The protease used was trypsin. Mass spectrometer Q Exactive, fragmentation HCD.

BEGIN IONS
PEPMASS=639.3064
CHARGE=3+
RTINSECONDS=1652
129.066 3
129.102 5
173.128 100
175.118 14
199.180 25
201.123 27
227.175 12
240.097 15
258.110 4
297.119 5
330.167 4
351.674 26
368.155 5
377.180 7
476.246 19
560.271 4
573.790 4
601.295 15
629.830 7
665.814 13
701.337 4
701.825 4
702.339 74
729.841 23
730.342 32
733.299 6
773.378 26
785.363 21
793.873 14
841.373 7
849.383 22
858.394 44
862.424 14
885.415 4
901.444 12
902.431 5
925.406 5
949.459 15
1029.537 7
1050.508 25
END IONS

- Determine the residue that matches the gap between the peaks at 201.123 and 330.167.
  Spacing 129.044 -> glutamate (E), residue mass 129.043.

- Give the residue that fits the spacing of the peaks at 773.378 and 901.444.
  Observed difference: 128.066. Matching residue: glutamine (Q). Residue mass: 128.059.

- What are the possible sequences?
  SIEQGAEGDKQAPEVSDR
Estimated probability: 0.99
Next best: none found

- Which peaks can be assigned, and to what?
  173.128 = a2, 702.339 = y6, 858.394 = y16(2+), 730.342 = y14(2+) iso1, 201.123 = b2, 773.378 = y7, 351.674 = y6(2+), 729.841 = y14(2+), 849.383 = y16-H2O(2+), 785.363 = y15-NH3(2+), 476.246 = y4, 601.295 = y11(2+), 240.097 = EQ-H2O internal, 793.873 = y15(2+), 175.118 = y1, 665.814 = y12(2+), 901.444 = y8, 1029.537 = y9, 377.180 = y3, 701.337 = y13(2+), 330.167 = b3, 258.110 = EQ internal, 129.066 = GA internal